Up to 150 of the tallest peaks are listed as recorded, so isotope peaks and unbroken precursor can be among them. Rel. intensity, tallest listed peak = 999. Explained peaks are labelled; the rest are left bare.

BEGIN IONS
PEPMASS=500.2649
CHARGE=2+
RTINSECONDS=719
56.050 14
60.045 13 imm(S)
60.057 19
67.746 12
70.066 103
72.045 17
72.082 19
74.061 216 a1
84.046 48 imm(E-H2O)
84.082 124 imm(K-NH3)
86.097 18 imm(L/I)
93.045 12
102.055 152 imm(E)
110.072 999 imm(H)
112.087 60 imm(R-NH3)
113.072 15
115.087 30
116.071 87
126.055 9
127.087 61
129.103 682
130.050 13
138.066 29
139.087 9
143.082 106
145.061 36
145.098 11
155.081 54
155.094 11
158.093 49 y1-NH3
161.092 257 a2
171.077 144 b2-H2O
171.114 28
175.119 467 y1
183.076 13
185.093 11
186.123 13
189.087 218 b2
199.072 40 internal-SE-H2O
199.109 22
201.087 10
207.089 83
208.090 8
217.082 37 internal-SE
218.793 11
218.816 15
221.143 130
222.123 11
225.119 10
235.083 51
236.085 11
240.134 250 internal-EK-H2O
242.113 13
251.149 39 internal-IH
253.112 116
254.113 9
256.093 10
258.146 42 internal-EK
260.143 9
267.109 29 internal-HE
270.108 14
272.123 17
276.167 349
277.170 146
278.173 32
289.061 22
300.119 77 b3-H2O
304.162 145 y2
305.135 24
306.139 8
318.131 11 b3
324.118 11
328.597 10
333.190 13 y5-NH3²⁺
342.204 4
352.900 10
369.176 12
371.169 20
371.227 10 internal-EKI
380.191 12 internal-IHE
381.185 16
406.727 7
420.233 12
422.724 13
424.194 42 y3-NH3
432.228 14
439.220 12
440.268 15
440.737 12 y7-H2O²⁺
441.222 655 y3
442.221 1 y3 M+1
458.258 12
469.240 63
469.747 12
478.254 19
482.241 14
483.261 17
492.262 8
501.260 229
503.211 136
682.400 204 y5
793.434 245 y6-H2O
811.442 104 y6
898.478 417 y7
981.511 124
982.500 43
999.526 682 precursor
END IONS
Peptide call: TSEKIHER, confident, 99%
Calculated mass: 998.5145 Da
Precursor neutral mass: 998.515 Da

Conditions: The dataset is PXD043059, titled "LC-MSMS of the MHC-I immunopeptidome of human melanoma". Sample origin: Homo sapiens. Sample details: extract: MHC class I immunoprecipitated peptides. Enzyme: none (no digestion step). MS/MS acquired on orbitrap.